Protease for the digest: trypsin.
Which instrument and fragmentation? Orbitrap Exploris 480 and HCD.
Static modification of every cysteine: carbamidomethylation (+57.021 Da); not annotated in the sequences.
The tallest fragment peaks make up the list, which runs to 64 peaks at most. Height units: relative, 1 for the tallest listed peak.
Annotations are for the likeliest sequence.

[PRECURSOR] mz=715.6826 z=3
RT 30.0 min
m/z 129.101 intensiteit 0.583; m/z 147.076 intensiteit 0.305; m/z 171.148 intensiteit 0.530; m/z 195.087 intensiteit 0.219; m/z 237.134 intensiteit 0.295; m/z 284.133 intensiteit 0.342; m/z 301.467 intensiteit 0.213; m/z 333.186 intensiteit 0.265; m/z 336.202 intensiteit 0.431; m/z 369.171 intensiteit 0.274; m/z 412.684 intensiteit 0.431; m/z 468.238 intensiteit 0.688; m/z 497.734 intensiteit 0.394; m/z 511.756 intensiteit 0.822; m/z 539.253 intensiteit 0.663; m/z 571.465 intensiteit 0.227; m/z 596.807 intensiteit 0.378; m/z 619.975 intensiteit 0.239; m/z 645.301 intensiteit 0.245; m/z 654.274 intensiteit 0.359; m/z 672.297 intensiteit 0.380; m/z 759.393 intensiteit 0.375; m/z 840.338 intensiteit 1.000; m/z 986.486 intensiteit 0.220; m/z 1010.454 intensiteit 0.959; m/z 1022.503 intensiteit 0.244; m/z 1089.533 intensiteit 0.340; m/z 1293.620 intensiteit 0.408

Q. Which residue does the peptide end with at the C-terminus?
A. Q, that is, glutamine.

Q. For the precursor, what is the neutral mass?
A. From (m/z − 1.00728) × 3 we get 2144.026 Da.

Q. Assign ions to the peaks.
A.
147.08 y1
171.15 a2
237.13 int. VH
284.13 y2
333.19 b6-18(2+)
336.20 b3
468.24 b8(2+)
511.76 b9(2+)
539.25 y5
596.81 b11(2+)
654.27 y6
840.34 y8
1010.45 y10
1022.50 b9

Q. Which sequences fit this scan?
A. VVHVFTHDSIGLGEDGPTHQ
Confidence in the match: confident
Runners-up: none found

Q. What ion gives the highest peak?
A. Peak m/z 840.338 -> y8: the last 8 residues (GEDGPTHQ), charge 1+.